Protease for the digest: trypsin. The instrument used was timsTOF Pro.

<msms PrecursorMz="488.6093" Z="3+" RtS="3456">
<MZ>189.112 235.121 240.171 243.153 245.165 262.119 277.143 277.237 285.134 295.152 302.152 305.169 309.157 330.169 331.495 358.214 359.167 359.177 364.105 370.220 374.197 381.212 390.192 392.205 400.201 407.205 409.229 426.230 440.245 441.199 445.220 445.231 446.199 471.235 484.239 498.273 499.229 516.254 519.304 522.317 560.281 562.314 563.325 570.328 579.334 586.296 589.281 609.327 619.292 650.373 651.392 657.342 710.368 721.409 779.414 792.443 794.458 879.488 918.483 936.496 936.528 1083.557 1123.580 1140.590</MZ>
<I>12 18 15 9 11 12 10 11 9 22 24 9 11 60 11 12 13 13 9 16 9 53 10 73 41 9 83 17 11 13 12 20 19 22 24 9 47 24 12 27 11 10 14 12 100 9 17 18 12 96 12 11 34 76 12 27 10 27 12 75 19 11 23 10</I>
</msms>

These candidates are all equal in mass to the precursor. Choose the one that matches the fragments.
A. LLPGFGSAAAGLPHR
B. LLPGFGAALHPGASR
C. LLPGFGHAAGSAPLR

LLPGFGSAAAGLPHR, option A. The b and y ions that match come to 11 for A, 5 for B and 5 for C.

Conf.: confident, 99%
Annotation: 409.229 is y3, 522.317 is y4, 579.334 is y5, 650.373 is y6, 721.409 is y7, 792.443 is y8, 879.488 is y9, 440.245 is y9²⁺, 936.496 is y10, 1083.557 is y11, 1140.590 is y12, 295.152 is y2-NH3, 392.205 is y3-NH3, 562.314 is y5-NH3, 918.483 is y10-H2O, 1123.580 is y12-NH3, 262.119 is internal GFG, 446.199 is internal PGFGS